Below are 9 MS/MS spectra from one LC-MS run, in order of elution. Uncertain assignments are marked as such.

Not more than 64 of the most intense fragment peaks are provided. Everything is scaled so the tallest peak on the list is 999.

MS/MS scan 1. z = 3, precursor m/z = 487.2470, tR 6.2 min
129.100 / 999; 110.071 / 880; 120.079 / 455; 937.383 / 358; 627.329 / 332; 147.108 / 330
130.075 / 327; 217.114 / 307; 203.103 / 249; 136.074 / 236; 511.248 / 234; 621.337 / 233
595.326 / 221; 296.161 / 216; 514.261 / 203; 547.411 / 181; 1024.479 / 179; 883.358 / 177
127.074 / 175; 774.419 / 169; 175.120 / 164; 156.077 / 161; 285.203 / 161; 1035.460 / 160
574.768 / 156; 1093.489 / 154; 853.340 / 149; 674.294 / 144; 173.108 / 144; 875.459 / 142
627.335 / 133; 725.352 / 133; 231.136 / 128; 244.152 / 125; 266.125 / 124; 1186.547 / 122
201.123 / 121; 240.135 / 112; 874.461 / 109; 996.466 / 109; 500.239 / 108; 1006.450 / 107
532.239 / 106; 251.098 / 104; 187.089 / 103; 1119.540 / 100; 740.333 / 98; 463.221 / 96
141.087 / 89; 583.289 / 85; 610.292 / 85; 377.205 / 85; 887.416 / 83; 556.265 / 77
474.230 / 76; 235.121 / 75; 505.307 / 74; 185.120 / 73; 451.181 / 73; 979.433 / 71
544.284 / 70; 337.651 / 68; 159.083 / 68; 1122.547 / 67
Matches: {"EKGGDPTFIHTEK picked at isotope +1": "fairly confident, 85%"}
Elemental formula: C64H99N17O22
Intensity explained: 21%
Cleavages seen: 6 of 12
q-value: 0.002
Assignments: 110.071 imm(H); 120.079 imm(F); 240.135 b2-H2O; 377.205 y3; 514.261 y4; 544.284 y9++; 583.289 b11-H2O++; 627.335 y5; 774.419 y6; 875.459 y7

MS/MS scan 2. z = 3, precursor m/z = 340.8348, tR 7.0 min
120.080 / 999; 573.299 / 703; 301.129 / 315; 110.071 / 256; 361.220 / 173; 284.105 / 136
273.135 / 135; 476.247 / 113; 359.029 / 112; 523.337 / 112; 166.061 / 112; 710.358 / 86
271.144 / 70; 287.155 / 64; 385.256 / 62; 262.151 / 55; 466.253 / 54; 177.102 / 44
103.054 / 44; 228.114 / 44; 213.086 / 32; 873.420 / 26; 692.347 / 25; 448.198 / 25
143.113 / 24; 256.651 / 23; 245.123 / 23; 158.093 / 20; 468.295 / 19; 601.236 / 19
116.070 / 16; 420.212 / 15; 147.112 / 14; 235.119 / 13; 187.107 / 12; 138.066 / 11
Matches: unidentified

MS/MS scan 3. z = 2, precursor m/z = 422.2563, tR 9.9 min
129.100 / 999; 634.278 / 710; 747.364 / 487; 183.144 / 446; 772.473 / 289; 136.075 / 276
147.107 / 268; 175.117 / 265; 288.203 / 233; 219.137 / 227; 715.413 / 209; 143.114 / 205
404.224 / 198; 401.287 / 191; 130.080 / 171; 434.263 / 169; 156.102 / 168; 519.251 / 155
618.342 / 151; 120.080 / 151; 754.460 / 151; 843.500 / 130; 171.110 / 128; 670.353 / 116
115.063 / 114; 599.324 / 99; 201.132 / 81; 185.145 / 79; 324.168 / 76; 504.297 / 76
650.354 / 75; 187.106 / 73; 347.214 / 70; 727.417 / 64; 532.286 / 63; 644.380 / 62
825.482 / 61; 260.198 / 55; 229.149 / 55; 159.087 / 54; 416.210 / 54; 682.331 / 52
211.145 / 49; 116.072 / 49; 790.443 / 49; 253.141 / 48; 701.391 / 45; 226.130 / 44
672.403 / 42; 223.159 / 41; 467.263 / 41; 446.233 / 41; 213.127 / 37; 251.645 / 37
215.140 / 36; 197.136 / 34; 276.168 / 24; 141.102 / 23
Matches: {"KANEIIR": "leaning, 75%"}
Assignments: 175.117 y1; 288.203 y2; 401.287 y3; 644.380 y5; 715.413 y6; 843.500 prec

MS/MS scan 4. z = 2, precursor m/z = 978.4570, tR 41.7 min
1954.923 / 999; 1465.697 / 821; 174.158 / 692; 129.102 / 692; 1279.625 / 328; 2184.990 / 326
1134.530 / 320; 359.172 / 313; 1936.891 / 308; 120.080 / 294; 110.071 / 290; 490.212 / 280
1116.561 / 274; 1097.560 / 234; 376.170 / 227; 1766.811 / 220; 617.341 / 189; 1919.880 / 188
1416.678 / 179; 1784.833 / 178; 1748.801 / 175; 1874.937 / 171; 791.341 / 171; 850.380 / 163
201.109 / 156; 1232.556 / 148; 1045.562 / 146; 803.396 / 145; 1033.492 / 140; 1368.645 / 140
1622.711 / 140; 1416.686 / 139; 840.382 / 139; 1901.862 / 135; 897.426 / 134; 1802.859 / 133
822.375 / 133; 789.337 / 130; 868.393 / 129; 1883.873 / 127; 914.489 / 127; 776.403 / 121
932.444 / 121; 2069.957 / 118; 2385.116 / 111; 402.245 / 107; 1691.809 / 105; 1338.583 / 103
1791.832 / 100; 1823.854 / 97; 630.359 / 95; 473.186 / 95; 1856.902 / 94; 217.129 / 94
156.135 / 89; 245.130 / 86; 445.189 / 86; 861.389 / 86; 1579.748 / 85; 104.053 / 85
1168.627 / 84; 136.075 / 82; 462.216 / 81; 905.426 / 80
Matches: {"MPFNPSFTTEADFHVSK picked at isotope +1": "confident, 99%"}
Elemental formula: C89H127N21O27S
Intensity explained: 39%
Cleavages seen: 11 of 16
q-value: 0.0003
Assignments: 104.053 imm(M); 110.071 imm(H); 120.080 imm(F); 129.102 y1-H2O; 201.109 a2; 359.172 int(PFN); 376.170 b3; 462.216 a4; 473.186 b4-NH3; 490.212 b4; 617.341 y5; 803.396 y7; 861.389 b15++; 932.444 y8; 1033.492 y9; 1134.530 y10; 1338.583 b12; 1368.645 y12; 1465.697 y13; 1579.748 y14; 1622.711 b14; 1823.854 y16

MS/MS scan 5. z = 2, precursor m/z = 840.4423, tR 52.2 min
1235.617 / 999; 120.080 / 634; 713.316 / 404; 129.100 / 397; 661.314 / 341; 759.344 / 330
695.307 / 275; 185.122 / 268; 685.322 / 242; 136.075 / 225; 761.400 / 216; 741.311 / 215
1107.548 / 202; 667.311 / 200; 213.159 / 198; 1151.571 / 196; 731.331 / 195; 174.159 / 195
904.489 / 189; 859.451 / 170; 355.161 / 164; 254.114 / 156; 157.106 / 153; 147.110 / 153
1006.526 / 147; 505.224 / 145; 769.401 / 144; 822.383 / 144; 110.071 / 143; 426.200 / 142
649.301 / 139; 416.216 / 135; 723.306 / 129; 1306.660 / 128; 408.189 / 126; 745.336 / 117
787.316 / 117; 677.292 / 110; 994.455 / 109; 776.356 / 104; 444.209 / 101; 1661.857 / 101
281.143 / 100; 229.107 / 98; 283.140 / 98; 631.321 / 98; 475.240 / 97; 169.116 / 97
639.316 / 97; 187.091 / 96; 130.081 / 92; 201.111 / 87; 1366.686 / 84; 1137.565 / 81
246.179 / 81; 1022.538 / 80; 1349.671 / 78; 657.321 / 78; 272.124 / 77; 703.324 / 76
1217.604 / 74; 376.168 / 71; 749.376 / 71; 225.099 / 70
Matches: {"ATELIENFGIESSLR picked at isotope +1": "doubtful, 35%"}
Assignments: 120.080 imm(F); 761.400 y7; 1022.538 y9; 1151.571 y10; 1217.604 b11

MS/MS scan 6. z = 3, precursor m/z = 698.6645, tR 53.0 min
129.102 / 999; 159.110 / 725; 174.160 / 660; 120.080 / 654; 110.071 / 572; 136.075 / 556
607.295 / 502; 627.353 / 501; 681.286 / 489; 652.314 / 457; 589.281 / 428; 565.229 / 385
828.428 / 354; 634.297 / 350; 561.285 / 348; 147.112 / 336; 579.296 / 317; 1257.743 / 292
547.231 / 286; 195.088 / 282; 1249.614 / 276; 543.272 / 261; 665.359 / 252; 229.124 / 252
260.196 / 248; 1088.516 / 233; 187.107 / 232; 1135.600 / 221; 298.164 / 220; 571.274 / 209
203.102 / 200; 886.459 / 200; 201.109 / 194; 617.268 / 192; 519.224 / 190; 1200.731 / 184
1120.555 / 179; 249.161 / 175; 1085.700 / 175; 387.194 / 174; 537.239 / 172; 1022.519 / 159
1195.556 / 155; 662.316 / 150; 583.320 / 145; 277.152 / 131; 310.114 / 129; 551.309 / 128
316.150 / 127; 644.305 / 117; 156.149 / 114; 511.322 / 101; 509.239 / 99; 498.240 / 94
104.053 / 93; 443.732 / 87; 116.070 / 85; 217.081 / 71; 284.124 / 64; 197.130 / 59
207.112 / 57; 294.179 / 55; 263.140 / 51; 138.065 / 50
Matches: {"SVEAINNFEEMYNYQLK picked at isotope +2": "confident, 98%"}
Elemental formula: C93H138N22O31S
Intensity explained: 31%
Cleavages seen: 9 of 16
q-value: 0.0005
Assignments: 104.053 imm(M); 120.080 imm(F); 129.102 y1-H2O; 136.075 imm(Y); 147.112 y1; 159.110 a2; 187.107 b2; 260.196 y2; 316.150 b3; 387.194 b4; 551.309 y4; 665.359 y5; 828.428 y6; 1088.516 y8

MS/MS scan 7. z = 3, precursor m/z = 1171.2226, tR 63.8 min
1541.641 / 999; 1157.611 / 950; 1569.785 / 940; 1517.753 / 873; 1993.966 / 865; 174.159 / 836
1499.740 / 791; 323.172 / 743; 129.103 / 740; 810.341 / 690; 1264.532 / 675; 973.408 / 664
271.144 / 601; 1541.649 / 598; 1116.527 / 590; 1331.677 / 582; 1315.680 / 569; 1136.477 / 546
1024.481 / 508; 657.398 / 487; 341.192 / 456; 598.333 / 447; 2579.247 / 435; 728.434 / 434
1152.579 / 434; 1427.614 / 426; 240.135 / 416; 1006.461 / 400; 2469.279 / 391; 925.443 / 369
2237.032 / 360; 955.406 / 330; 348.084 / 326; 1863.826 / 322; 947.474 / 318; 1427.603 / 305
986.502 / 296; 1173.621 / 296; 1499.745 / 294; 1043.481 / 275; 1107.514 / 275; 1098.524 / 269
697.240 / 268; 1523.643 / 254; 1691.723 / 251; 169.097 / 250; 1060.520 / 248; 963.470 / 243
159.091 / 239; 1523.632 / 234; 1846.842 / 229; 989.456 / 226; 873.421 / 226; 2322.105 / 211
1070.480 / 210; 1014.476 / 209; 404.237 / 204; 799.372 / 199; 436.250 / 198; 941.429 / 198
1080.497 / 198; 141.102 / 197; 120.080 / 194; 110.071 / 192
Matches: {"EEDWHLYYQYNPAATIW[Oxidation]GTPLYWGHAVSK": "doubtful, 15%", "EEDWHLYYQYNPAATIWGTP[Oxidation]LYWGHAVSK": "doubtful, 15%", "EEDWHLYYQYNPAATIWGTPLYW[Oxidation]GHAVSK": "doubtful, 5%"}
These differ only in where the modification sits.
Assignments for the first candidate: 110.071 imm(H); 129.103 y1-H2O; 159.091 imm(W); 240.135 int(PAA); 598.333 y6; 810.341 b6; 947.474 y8; 955.406 b7-H2O; 973.408 b7; 989.456 b16-NH3++; 1136.477 b8; 1157.611 y10; 1264.532 b9; 1315.680 y12; 1427.603 b10; 1499.745 y13-H2O; 1517.753 y13; 1523.632 b11-H2O; 1541.641 b11; 1569.785 y26++; 1691.723 b13-H2O; 1863.826 b15-H2O

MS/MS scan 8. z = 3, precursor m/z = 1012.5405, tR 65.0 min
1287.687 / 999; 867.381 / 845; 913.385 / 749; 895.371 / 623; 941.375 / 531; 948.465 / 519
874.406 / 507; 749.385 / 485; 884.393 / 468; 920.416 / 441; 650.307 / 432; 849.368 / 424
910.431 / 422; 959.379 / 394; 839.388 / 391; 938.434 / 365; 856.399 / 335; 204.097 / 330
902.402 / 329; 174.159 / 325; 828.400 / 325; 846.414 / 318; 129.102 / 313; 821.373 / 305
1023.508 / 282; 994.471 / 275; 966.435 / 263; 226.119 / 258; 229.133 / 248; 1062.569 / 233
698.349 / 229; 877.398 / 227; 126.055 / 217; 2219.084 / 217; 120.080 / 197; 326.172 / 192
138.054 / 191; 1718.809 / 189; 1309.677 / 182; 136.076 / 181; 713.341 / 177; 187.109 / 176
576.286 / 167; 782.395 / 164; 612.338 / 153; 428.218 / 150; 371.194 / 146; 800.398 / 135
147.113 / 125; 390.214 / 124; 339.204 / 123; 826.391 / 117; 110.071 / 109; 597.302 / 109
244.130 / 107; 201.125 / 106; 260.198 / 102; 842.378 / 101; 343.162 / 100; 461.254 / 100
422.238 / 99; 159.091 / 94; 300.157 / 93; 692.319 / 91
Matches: {"LQDALAPLGGGSQTPIDLPQITVVGSQSSGK picked at isotope +1": "fairly confident, 90%"}
Elemental formula: C131H220N36O46
Intensity explained: 18%
Cleavages seen: 8 of 30
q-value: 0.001
Assignments: 129.102 y1-H2O; 147.113 y1; 187.109 y2-NH3; 428.218 b4; 612.338 b6; 650.307 y7; 749.385 y8; 1062.569 y11; 1287.687 y13; 1309.677 b14

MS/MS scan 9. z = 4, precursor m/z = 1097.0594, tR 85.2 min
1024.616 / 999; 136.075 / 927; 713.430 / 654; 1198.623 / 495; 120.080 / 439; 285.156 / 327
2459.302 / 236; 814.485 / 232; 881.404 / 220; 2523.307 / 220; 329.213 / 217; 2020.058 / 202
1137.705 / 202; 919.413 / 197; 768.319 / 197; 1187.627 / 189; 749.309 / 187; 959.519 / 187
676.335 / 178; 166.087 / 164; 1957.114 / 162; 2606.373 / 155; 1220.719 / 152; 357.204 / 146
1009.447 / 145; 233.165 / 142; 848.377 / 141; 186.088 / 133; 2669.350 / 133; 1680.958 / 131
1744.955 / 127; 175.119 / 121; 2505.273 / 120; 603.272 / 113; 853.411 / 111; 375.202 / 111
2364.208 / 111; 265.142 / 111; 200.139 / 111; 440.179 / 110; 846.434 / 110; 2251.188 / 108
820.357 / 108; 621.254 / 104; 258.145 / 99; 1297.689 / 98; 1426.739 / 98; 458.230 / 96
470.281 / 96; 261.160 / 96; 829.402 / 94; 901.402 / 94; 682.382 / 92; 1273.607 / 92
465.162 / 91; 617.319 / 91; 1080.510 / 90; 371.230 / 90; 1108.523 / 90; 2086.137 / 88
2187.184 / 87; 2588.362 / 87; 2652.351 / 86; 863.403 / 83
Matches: {"VSGILFDNIIDYTTYFGTNTEYIH[Oxidation]GIHM[Oxidation]LPLTPASGLIR": "doubtful, 20%", "VSGILFDNIIDYTTYFGTNTEYIHGIH[Oxidation]M[Oxidation]LPLTPASGLIR": "doubtful, 20%"}
These differ only in where the modification sits.
Assignments for the first candidate: 120.080 imm(F); 136.075 imm(Y); 175.119 y1; 233.165 int(LF-CO); 258.145 int(SGI); 261.160 int(LF); 371.230 int(SGIL); 713.430 y7; 814.485 y8; 829.402 b8-NH3; 846.434 b8; 959.519 b9; 1024.616 y10; 1137.705 y11; 1187.627 b11; 1680.958 y16-CH4SO; 1744.955 y16; 1957.114 y18-CH4SO; 2086.137 y19-CH4SO; 2187.184 y20-CH4SO; 2251.188 y20; 2459.302 y23-CH4SO; 2505.273 y23-H2O; 2523.307 y23; 2606.373 y24-CH4SO; 2652.351 y24-H2O

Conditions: Digestion enzyme: trypsin.